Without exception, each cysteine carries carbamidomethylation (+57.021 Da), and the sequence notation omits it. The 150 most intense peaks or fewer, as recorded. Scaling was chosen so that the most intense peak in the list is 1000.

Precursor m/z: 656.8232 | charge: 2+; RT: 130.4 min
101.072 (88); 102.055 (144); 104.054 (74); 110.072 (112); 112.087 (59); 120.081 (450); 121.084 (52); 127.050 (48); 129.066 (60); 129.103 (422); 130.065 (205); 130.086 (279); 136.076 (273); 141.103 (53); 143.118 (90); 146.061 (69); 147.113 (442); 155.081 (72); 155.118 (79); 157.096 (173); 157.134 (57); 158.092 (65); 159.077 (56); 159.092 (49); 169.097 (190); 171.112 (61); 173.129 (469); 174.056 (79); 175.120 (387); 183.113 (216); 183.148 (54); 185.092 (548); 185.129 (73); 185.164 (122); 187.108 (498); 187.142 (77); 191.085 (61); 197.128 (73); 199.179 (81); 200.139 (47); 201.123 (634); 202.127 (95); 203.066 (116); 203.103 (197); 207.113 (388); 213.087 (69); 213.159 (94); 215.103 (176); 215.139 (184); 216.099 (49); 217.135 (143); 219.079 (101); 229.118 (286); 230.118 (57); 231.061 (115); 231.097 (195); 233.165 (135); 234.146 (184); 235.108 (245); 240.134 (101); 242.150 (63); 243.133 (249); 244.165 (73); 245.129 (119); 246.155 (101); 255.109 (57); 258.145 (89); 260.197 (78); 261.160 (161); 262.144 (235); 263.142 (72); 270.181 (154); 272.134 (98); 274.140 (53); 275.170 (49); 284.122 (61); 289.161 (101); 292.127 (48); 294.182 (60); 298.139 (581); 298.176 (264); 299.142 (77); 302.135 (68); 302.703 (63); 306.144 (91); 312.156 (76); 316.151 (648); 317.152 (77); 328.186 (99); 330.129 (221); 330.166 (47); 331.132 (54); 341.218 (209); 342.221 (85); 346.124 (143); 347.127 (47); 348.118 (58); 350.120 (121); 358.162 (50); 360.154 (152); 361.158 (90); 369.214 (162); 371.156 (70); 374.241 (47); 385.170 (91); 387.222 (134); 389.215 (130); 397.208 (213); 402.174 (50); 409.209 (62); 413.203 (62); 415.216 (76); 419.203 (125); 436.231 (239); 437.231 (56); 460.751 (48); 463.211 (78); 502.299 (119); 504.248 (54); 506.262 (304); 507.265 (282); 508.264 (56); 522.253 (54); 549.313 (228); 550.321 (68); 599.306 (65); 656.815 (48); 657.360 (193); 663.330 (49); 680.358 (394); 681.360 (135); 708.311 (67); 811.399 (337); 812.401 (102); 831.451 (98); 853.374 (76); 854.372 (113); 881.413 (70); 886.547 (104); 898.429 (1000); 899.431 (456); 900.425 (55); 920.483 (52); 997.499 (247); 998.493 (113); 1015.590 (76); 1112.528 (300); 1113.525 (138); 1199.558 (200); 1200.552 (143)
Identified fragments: [(175.120, "y1 +R"), (289.161, "y2 +N"), (436.231, "y3 +F"), (549.313, "y4 +I"), (680.358, "y5 +M"), (811.399, "y6 +M"), (898.429, "y7 +S"), (997.499, "y8 +V"), (1112.528, "y9 +D"), (1199.558, "y10 +S"), (201.123, "b2 +LS"), (316.151, "b3 +D"), (415.216, "b4 +V"), (158.092, "y1-NH3"), (272.134, "y2-NH3"), (419.203, "y3-NH3"), (663.330, "y5-NH3"), (881.413, "y7-NH3"), (183.113, "b2-H2O"), (298.139, "b3-H2O"), (397.208, "b4-H2O"), (173.129, "a2"), (387.222, "a4"), (284.122, "SDV-H2O internal"), (302.135, "SDV internal"), (350.120, "SMM internal"), (104.054, "immonium M"), (112.087, "immonium R-NH3"), (120.081, "immonium F"), (121.084, "immonium F iso1"), (202.127, "b2 iso1"), (299.142, "b3-H2O iso1"), (317.152, "b3 iso1"), (437.231, "y3 iso1"), (550.321, "y4 iso1"), (681.360, "y5 iso1"), (812.401, "y6 iso1"), (899.431, "y7 iso1"), (998.493, "y8 iso1"), (1113.525, "y9 iso1"), (1200.552, "y10 iso1")]
Call: LSDVSMMIFNR (confident)
Modifications: none; Chemical formula: C56H93N15O17S2; Calculated monoisotopic mass: 1311.6315 Da; Precursor mass error: +0.2 ppm; Share of listed intensity explained: 40%; Bonds covered: 10 of 10; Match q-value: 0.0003; From protein: Enhancer of rudimentary homolog 2 (erh-2, Q20057); Neutral mass: 1311.632 Da; Residues whose order the peaks leave open: none

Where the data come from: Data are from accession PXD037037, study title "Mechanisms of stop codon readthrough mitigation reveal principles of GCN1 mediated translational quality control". Species listed for the study: Caenorhabditis elegans and Homo sapiens. Cleaved with trypsin. How were the spectra acquired? On Q Exactive HF, using HCD.